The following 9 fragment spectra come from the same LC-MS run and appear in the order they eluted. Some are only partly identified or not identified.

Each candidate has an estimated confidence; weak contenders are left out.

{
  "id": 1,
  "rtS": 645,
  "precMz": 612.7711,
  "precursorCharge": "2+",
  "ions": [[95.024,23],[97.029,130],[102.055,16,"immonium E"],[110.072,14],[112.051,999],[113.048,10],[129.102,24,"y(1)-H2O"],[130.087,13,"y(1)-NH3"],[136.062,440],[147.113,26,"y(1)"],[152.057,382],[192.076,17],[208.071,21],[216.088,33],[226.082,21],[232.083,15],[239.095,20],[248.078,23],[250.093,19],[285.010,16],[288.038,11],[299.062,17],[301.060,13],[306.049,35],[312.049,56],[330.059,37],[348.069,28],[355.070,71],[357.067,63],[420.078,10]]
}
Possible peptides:
1) RSMAMNEEEK, 60%

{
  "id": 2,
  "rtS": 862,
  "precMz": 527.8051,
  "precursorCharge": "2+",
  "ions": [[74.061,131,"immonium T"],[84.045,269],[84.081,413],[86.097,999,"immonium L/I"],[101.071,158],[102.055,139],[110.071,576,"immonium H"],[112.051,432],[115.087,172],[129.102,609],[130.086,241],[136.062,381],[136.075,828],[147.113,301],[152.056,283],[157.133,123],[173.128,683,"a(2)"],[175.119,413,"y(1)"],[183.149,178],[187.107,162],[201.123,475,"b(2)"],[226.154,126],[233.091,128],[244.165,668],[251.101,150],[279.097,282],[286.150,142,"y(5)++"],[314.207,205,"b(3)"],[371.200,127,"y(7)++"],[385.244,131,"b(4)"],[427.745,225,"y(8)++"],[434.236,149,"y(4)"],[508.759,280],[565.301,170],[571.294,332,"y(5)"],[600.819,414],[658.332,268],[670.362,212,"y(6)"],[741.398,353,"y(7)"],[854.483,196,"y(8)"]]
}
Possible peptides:
1) SIIAVHSTAR, 99%

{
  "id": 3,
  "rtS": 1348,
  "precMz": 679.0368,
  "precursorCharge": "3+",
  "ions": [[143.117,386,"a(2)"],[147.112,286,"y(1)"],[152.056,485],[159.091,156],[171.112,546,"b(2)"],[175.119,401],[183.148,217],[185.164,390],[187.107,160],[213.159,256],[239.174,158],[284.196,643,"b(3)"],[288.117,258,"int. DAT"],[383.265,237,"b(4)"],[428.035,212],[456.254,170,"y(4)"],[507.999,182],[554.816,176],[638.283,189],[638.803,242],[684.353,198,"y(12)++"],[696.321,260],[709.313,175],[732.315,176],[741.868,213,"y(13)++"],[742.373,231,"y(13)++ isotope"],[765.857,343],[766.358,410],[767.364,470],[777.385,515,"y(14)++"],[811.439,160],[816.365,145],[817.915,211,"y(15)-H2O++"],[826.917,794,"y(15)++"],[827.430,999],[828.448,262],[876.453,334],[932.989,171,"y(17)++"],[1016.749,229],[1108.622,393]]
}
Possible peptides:
1) AVLVVADNDNALLRDATHK, 99%

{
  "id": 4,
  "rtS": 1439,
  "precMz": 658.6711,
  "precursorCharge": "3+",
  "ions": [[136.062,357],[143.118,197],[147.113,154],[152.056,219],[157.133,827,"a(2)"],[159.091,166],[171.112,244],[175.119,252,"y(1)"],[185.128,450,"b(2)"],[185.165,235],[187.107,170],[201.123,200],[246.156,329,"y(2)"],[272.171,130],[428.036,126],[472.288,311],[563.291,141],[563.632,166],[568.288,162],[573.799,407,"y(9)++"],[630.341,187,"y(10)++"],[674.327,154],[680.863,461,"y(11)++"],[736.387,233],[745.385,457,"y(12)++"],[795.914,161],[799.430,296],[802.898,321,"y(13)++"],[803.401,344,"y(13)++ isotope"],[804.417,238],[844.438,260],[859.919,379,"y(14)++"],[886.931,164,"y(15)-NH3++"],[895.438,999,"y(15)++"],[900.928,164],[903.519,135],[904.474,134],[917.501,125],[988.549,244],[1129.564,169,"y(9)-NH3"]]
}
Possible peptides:
1) AIANDETLPLEERFEAR, 99%

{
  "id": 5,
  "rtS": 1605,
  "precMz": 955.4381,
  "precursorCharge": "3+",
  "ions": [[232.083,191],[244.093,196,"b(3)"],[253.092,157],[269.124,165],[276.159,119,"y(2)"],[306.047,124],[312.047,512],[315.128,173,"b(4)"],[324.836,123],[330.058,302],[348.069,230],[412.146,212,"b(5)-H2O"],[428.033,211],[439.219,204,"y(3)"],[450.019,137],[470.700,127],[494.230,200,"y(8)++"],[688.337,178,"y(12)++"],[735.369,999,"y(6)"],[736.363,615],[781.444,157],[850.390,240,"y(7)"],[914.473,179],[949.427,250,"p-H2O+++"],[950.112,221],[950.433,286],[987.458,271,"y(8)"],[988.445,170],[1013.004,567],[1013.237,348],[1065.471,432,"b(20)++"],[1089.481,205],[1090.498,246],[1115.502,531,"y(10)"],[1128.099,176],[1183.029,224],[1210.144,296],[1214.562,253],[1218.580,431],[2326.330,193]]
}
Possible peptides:
1) EGGADAWFTRPDADFLGAHDPAQYEK, 90%

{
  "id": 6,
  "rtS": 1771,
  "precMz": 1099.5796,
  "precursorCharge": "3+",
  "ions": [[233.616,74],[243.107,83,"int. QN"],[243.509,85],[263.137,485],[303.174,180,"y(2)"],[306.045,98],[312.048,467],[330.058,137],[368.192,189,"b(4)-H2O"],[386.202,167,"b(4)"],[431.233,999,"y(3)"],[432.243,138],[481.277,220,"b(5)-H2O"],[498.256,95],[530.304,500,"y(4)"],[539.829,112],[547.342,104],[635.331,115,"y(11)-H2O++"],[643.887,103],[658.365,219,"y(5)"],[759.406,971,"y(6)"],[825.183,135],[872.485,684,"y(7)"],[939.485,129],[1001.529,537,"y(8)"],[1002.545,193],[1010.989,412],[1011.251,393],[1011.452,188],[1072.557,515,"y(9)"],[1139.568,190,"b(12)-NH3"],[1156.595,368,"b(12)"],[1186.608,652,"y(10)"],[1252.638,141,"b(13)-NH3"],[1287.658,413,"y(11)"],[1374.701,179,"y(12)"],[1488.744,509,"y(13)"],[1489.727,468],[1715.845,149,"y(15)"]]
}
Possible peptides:
1) ALNSINTNSGALIALQNLNSTNAELTQVQQR, 99%

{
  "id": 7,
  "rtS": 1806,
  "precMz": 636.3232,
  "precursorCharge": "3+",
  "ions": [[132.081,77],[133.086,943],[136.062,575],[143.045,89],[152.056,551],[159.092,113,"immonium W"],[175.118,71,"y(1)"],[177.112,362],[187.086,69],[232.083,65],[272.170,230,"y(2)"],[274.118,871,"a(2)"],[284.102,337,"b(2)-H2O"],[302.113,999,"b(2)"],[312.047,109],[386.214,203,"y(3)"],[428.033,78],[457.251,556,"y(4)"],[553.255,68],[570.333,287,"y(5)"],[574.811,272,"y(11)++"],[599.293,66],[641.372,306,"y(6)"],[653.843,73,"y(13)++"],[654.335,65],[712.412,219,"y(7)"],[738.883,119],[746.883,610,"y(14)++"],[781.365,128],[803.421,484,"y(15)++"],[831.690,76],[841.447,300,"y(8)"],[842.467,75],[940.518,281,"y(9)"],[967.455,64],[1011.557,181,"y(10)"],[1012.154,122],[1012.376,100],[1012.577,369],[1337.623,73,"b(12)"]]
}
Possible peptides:
1) DWIWGTHAVEAALANPR, 99%

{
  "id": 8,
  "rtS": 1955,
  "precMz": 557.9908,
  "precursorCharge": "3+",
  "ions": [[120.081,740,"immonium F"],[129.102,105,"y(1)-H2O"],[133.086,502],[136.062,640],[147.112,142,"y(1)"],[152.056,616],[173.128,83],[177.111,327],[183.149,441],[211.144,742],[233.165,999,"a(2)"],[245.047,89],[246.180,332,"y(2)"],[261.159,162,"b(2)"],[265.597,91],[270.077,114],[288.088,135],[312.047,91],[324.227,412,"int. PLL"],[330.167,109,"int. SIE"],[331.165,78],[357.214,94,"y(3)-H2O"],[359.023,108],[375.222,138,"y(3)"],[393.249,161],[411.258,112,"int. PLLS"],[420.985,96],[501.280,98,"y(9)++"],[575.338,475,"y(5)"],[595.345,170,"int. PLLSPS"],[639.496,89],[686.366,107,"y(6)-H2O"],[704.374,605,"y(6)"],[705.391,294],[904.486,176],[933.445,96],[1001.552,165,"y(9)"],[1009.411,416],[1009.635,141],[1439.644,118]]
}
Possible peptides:
1) LFPLLSPSIESIEVK, 99%

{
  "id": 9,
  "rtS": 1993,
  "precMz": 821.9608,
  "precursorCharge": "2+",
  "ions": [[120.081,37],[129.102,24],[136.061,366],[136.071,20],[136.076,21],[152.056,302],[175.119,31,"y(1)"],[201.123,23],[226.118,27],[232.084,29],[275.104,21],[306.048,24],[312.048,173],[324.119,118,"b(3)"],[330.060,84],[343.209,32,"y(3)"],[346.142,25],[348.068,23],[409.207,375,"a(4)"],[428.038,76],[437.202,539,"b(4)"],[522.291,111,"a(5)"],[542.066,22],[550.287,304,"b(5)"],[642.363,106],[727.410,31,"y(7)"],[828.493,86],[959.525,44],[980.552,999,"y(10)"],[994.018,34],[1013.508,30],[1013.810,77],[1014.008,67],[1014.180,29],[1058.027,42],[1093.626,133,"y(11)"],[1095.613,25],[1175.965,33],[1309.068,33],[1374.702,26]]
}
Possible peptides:
1) [-17.0265]-QPDLLIPGVIAAEPAR, 90%

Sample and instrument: In terms of species, the sample is from Caulobacter vibrioides NA1000. Recorded for this sample: strain: NA1000; material: cells; genotype: wild type; time: exponential phase; medium: PYE; extract: SCX fraction, IMAC phosphopeptide enrichment. The digest was prepared with trypsin. The peptide ions were fragmented by HCD; the mass spectrometer was Q Exactive.